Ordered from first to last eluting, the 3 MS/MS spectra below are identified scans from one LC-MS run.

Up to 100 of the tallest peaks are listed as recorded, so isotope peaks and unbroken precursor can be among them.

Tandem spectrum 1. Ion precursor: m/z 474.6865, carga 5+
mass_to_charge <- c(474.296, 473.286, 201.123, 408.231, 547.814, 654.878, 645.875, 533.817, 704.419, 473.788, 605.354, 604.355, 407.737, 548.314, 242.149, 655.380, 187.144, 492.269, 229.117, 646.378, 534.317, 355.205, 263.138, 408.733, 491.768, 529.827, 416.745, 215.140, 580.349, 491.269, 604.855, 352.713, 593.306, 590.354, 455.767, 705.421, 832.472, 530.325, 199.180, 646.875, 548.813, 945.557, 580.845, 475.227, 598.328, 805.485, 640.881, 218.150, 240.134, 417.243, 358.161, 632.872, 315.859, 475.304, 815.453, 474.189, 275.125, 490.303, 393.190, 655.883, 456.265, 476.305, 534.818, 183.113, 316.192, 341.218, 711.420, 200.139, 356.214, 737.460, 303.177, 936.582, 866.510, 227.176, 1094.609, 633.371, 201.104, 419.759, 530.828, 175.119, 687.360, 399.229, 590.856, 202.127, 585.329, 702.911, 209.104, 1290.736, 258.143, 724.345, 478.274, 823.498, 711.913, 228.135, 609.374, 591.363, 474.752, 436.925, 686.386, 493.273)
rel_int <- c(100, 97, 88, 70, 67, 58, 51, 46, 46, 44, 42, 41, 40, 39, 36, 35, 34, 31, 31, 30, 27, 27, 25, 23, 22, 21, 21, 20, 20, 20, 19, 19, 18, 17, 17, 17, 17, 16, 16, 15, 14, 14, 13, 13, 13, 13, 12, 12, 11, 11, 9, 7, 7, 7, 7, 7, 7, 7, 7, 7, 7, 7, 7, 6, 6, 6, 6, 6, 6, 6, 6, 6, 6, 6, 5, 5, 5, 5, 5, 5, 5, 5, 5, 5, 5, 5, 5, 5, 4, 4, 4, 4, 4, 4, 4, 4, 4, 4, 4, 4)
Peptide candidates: {"DIEKPLREIITILQVIHHAK with an M+3 precursor": "near certain, 99%"}
Formula: C108H184N30O29 | Monoisotopic mass: 2365.3846 Da | Intensity explained: 65% | Bonds covered: 13 of 19 | Species: Psylliodes chrysocephalus
Peak labels: 187.144: IT-CO internal | 199.180: II-CO internal | 200.139: y2-H2O | 201.123: a2 | 202.127: a2 13C | 209.104: HA internal | 215.140: IT internal | 218.150: y2 | 227.176: II internal | 228.135: QV internal | 229.117: b2 | 240.134: EK-H2O internal | 242.149: LQ internal | 258.143: EK internal | 275.125: HH internal | 303.177: y5^2 | 315.859: y8^3 | 316.192: y8^3 13C | 341.218: LQV internal | 352.713: y6^2 | 355.205: y3 | 358.161: b3 | 408.231: y7-NH3^2 | 408.733: y7-NH3^2 13C | 416.745: y7^2 | 417.243: y7^2 13C | 436.925: b11^3 | 478.274: QVIH internal | 491.269: b8^2 | 491.768: b8^2 13C | 492.269: y4 | 493.273: y4 13C | 529.827: y9^2 | 530.325: y9^2 13C | 530.828: y9^2 13C2 | 547.814: b9^2 | 548.314: b9^2 13C | 548.813: b9^2 13C2 | 580.349: y10^2 | 604.355: b10^2 | 604.855: b10^2 13C | 605.354: y5 | 609.374: PLREI internal | 645.875: b11-H2O^2 | 646.378: b11-H2O^2 13C | 646.875: b11-H2O^2 13C2 | 654.878: b11^2 | 655.380: b11^2 13C | 655.883: b11^2 13C2 | 702.911: b12-NH3^2 | 704.419: y6 | 705.421: y6 13C | 711.420: b12^2 | 815.453: y7-NH3 | 832.472: y7 | 945.557: y8 | 1094.609: b9 | 1290.736: b11-H2O

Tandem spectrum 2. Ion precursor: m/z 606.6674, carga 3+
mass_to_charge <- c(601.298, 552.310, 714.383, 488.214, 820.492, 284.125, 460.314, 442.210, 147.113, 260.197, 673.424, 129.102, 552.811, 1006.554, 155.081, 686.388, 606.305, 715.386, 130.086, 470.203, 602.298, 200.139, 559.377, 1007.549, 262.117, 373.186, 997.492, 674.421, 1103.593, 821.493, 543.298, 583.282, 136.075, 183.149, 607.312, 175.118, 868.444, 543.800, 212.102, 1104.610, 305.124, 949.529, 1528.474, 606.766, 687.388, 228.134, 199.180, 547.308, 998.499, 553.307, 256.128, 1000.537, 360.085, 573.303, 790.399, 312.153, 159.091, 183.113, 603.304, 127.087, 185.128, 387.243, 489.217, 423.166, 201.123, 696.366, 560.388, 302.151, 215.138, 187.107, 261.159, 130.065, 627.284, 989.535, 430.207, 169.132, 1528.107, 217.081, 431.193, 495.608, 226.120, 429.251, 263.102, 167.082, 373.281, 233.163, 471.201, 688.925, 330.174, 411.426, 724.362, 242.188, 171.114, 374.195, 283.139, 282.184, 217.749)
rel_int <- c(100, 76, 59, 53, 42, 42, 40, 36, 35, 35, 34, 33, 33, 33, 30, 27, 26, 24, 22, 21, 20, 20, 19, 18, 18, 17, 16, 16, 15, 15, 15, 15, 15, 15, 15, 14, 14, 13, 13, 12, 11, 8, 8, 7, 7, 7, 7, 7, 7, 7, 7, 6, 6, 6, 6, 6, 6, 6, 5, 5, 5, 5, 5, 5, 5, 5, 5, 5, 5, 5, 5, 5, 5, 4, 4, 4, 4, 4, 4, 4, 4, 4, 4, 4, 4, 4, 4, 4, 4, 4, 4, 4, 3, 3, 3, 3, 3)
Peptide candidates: {"IPGFADIPGEFNVSILK with an M+1 precursor": "near certain, 99%"}
Formula: C86H133N19O24 | Monoisotopic mass: 1815.9771 Da | Intensity explained: 72% | Bonds covered: 11 of 16 | Species: Psylliodes chrysocephalus
Peak labels: 127.087: PG-CO internal | 129.102: y1-H2O | 130.086: y1-NH3 | 147.113: y1 | 155.081: PG internal | 183.113: SI-H2O internal | 183.149: a2 | 187.107: VS internal | 201.123: SI internal | 242.188: y2-H2O | 260.197: y2 | 262.117: FN internal | 284.125: PGE internal | 302.151: PGF internal | 373.186: PGFA internal | 373.281: y3 | 431.193: PGEF internal | 460.314: y4 | 488.214: PGFAD internal | 489.217: PGFAD internal 13C | 543.298: y10-H2O^2 | 543.800: y10-H2O^2 13C | 552.310: y10^2 | 552.811: y10^2 13C | 559.377: y5 | 573.303: a6 | 583.282: b6-H2O | 601.298: b6 | 602.298: b6 13C | 603.304: b6 13C2 | 673.424: y6 | 686.388: a7 | 687.388: a7 13C | 696.366: b7-H2O | 714.383: b7 | 715.386: b7 13C | 820.492: y7 | 821.493: y7 13C | 868.444: b9 | 949.529: y8 | 989.535: y9-NH3 | 997.492: b10 | 998.499: b10 13C | 1006.554: y9 | 1007.549: y9 13C | 1103.593: y10

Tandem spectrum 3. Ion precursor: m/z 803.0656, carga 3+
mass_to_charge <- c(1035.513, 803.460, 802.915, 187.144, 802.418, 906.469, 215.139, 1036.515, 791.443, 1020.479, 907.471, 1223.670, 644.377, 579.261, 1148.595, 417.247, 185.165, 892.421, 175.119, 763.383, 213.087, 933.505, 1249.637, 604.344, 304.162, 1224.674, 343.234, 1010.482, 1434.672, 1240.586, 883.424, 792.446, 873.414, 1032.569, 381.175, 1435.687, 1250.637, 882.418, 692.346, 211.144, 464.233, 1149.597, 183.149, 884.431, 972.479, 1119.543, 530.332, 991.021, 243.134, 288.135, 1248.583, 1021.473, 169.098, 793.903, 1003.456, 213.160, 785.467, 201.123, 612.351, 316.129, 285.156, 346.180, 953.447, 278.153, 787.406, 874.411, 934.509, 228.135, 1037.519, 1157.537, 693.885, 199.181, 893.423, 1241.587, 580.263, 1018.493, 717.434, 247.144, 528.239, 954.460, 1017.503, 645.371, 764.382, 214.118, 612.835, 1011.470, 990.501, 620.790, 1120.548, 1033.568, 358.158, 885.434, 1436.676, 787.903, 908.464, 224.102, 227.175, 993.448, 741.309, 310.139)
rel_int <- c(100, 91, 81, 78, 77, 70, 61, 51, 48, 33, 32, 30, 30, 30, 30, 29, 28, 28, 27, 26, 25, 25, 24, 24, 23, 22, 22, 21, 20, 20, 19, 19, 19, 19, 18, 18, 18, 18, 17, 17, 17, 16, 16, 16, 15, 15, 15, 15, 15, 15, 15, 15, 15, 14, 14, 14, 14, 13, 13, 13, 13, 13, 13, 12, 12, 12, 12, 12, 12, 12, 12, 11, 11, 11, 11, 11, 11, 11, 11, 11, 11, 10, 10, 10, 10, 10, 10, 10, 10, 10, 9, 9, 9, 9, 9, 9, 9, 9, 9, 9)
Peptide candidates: {"VLGPLDDNEGFTLEDFNLLER with an M+1 precursor": "near certain, 99%"}
Formula: C107H164N26O37 | Monoisotopic mass: 2405.1751 Da | Intensity explained: 35% | Bonds covered: 14 of 20 | Species: Psylliodes chrysocephalus
Peak labels: 175.119: y1 | 185.165: a2 | 213.160: b2 | 304.162: y2 | 358.158: LED internal | 417.247: y3 | 530.332: y4 | 644.377: y5 | 791.443: y6 | 792.446: y6 13C | 906.469: y7 | 907.471: y7 13C | 953.447: b9 | 993.448: b10-NH3 | 1010.482: b10 | 1011.470: y17-H2O^2 | 1017.503: y8-H2O | 1018.493: y8-NH3 | 1020.479: y17^2 | 1035.513: y8 | 1036.515: y8 13C | 1037.519: y8 13C2 | 1148.595: y9 | 1149.597: y9 13C | 1157.537: b11 | 1240.586: b12-H2O | 1241.587: b12-H2O 13C | 1249.637: y10 | 1250.637: y10 13C

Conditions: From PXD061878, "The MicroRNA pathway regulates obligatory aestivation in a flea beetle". Organism: Psylliodes chrysocephalus. The sample: material: whole body, adult females (pool of 4). Proteolysis: trypsin. Spectra were acquired by HCD fragmentation; the instrument was Q Exactive.